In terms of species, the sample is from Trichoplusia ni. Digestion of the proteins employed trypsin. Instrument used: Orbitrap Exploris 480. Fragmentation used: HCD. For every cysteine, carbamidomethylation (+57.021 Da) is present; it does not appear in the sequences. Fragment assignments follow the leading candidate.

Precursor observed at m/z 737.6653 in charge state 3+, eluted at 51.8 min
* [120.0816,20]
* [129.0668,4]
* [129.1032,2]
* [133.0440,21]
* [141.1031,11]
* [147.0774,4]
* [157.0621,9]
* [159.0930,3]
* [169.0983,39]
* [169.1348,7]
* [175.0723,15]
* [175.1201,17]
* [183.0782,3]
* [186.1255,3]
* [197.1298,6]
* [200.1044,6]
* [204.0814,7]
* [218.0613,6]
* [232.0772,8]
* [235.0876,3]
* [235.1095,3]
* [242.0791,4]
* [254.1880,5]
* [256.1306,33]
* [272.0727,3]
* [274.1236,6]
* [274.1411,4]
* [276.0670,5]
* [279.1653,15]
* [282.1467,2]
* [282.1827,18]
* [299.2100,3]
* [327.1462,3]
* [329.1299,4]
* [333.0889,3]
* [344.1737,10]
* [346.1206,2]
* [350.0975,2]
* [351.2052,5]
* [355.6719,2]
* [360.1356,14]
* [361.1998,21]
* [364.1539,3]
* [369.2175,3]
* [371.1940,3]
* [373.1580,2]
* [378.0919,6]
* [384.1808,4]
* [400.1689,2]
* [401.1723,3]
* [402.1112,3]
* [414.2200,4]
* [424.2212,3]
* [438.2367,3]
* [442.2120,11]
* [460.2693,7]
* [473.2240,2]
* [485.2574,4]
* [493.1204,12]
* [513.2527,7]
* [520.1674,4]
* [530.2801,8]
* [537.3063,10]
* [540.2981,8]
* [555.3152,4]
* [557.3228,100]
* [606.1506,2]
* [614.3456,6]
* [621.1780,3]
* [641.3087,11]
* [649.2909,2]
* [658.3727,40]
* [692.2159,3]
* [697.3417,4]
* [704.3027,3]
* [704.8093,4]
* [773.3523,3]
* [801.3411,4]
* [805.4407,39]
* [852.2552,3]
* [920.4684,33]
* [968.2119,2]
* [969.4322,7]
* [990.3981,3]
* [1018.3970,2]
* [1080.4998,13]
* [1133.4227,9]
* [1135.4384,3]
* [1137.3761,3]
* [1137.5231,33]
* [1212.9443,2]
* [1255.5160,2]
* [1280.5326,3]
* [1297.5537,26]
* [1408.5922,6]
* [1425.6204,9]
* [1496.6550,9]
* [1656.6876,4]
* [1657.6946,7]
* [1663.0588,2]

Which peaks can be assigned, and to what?
y1 +R: 175.12
y2 +W: 361.20
y3 +V: 460.27
y4 +P: 557.32
y4^2+: 279.17
y5 +T: 658.37
y6 +F: 805.44
y7 +D: 920.47
y8 +C: 1080.50
y9 +G: 1137.52
y10 +C: 1297.55
y11 +Q: 1425.62
y12 +A: 1496.66
y13 +C: 1656.69
y16^2+ +PAL: 969.43
b2 +SS: 175.07
b3 +V: 274.14
b4 +P: 371.19
b6 +AL: 555.32
y2-NH3: 344.17
y4-NH3: 540.30
y10-NH3: 1280.53
y11-NH3: 1408.59
y11-H2O^2+: 704.30
b2-H2O: 157.06
b3-H2O: 256.13
b5-H2O: 424.22
b6-H2O: 537.31
b7-H2O: 697.34
a2: 147.08
internal PA-CO: 141.10
internal PA: 169.10
internal VP-CO: 169.13
internal VP: 197.13
internal AQ: 200.10
internal CA-CO: 204.08
internal CG: 218.06
internal CA: 232.08
internal LC: 274.12
internal CD: 276.07
internal PAL: 282.18
internal GCD: 333.09
internal QCG: 346.12
internal CAQ: 360.14
internal DFT: 364.15
internal CGC: 378.09
internal PALC: 442.21
internal LCAQ: 473.22
internal CGCD: 493.12
internal PALCA: 513.25
internal CAQC: 520.17
internal PALCAQ: 641.31
Imm-F: 120.08
Imm-C(cam): 133.04
Imm-W: 159.09
y11-H2O^2+ isotope: 704.81
y13 isotope: 1657.69

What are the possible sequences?
SSVPALCAQCGCDFTPVWR
Confidence: secure, 99%

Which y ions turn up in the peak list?
y1, y2, y3, y4, y5, y6, y7, y8, y9, y10, y11, y12, y13 and y16.

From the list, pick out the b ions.
b2, b3, b4 and b6.

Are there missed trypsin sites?
No missed sites.

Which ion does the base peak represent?
m/z: 557.3228 | Ion: y4 | Description: the last 4 residues (PVWR), charge 1+